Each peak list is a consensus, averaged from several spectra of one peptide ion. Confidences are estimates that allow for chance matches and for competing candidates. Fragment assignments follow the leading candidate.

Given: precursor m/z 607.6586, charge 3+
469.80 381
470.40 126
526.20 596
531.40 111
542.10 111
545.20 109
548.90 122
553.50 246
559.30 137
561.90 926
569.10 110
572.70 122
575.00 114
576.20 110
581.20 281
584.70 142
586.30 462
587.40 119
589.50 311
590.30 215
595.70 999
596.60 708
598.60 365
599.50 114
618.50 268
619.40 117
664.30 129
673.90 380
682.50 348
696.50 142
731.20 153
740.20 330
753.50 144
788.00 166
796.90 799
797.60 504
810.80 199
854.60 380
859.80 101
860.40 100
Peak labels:
- y5, 559.30
- y6 +H, 696.50
- y8 2+ +NQ, 469.80
- y9 2+ +L, 526.20
- y10 2+ +A, 561.90
- y11 2+ +L, 618.50
- y12 2+ +Q, 682.50
- y13 2+ +D, 740.20
- y14 2+ +N, 796.90
- y15 2+ +D, 854.60
- b5, 586.30
- b5 13C, 587.40
Hits:
#1 LDNDQLALNQHSIALR [very strong, 99%]
Chemical formula: C77H129N25O26 | Theoretical neutral mass: 1819.9541 Da | Protein match: Mitochondrial inner membrane protein oxa1-1 (oxa101, O14300) | Residues: 134-149 | Residues whose order the peaks leave open: N9-Q10, S12-R16

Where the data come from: The material is from Schizosaccharomyces pombe. The method of fragmentation was CID. MS2 resolution: low (0.5 m/z tolerance).